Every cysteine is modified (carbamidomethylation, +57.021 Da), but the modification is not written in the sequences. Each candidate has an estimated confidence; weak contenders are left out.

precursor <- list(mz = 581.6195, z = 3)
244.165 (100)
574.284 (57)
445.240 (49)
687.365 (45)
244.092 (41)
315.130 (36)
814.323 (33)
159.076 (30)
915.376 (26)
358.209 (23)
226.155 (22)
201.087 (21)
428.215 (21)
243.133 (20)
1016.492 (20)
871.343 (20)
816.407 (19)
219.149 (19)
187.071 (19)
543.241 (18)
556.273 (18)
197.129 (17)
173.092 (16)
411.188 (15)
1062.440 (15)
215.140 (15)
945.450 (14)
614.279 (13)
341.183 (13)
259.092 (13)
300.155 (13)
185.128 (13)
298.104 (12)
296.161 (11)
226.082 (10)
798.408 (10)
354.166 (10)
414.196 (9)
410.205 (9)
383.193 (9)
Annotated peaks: 244.165 y_2 +PK, 358.209 y_3 +N, 445.240 y_4 +S, 574.284 y_5 +E, 687.365 y_6 +L, 816.407 y_7 +E, 945.450 y_8 +E, 1016.492 y_9 +A, 187.071 b_2 +DA, 300.155 b_3 +L, 414.196 b_4 +N, 543.241 b_5 +E, 614.279 b_6 +A, 798.408 b_8 +LA, 226.155 y_2-H2O, 341.183 y_3-NH3, 428.215 y_4-NH3, 556.273 y_5-H2O, 159.076 a_2, 173.092 internal EA-CO, 185.128 internal AL, 201.087 internal EA, 215.140 internal EL-CO, 226.082 internal NE-H2O, 243.133 internal EL, 244.092 internal NE, 259.092 internal EE, 315.130 internal NEA
Candidate sequences:
  DALNEALAEELESNPK (99%)
Modifications: none
Molecular formula: C73H119N19O30
Calculated monoisotopic mass: 1741.8370 Da
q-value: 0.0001
Protein: Pyruvate dehydrogenase E1 component subunit beta (MMYC01_206858, A0A175W190)
Organism: Madurella mycetomatis

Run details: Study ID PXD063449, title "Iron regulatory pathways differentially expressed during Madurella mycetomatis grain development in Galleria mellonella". Sampled organism(s): Madurella mycetomatis. Experimental condition: strain: MM55; material: mycelia; treatment: iron limitation; time: 7 days; medium: iron-deplete yeast nitrogen base with glucose and glutamine, pH 6.5; extract: SDS lysate, FASP tryptic digest. Proteolytic enzyme: trypsin. Measured on Q Exactive (HCD).